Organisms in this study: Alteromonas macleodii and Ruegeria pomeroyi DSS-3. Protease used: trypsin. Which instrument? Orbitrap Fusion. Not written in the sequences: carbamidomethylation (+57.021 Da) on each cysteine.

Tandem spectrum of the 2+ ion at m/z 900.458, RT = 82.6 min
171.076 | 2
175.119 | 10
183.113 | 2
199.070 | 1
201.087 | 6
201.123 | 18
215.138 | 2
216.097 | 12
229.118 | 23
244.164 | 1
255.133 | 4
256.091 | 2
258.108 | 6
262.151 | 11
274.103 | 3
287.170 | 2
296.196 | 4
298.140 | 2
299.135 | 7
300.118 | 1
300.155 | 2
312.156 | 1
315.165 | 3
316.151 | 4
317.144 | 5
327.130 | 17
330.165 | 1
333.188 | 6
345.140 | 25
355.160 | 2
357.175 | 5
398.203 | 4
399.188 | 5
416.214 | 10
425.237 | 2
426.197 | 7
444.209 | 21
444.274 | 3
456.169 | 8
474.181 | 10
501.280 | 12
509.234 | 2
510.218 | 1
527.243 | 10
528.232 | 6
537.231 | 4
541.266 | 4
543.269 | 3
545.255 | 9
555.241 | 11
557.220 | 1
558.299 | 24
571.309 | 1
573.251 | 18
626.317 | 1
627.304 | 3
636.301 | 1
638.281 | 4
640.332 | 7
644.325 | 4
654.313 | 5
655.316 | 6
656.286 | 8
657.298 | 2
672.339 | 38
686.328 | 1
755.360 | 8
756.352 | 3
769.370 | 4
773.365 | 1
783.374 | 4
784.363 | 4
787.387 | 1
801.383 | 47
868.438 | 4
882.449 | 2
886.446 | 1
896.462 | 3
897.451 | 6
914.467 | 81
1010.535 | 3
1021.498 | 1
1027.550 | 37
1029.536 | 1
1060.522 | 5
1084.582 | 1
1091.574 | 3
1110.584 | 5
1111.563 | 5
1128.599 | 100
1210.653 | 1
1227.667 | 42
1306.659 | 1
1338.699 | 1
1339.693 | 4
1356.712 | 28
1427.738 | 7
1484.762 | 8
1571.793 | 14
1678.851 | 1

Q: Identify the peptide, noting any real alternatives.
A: VESGAEVTILENGPAASR (high)

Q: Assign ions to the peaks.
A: 175.119 is y1; 262.151 is y2; 333.188 is y3; 501.280 is y5; 558.299 is y6; 672.339 is y7; 801.383 is y8; 914.467 is y9; 1027.550 is y10; 1227.667 is y12; 1356.712 is y13; 1427.738 is y14; 1484.762 is y15; 1571.793 is y16; 229.118 is b2; 316.151 is b3; 444.209 is b5; 573.251 is b6; 773.365 is b8; 886.446 is b9; 541.266 is y6-NH3; 655.316 is y7-NH3; 783.374 is y8-H2O; 784.363 is y8-NH3; 896.462 is y9-H2O; 897.451 is y9-NH3; 1010.535 is y10-NH3; 1111.563 is y11-NH3; 1210.653 is y12-NH3; 1338.699 is y13-H2O; 1339.693 is y13-NH3; 298.140 is b3-H2O; 355.160 is b4-H2O; 426.197 is b5-H2O; 555.241 is b6-H2O; 654.313 is b7-H2O; 755.360 is b8-H2O; 868.438 is b9-H2O; 201.123 is a2; 416.214 is a5; 545.255 is a6; 201.087 is AE internal; 215.138 is TI internal; 216.097 is SGA internal; 256.091 is ESG-H2O internal; 258.108 is GAE internal; 274.103 is ESG internal; 300.155 is AEV internal; 312.156 is EVT-H2O internal; 330.165 is EVT internal; 345.140 is ESGA internal; 357.175 is LEN internal

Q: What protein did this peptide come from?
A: FeS assembly protein SufD (SPO2017, Q5LRV6, Ruegeria pomeroyi), residues 185 to 202.